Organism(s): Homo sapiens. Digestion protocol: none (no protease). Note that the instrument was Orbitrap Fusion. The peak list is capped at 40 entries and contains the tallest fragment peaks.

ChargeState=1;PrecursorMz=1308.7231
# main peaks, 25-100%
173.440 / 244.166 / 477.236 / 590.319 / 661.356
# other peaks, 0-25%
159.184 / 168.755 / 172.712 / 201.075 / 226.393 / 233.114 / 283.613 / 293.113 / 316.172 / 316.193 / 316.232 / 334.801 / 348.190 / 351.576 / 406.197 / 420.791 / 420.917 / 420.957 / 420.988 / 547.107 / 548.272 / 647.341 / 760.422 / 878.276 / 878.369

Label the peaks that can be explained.
244.166 y2+ +PK, 348.190 b3+ +AIY, 477.236 b4+ +E, 590.319 b5+ +L, 661.356 b6+ +A, 760.422 b7+ +V, 406.197 int IYE

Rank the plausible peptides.
#1 AIYELAVASFPK (99%)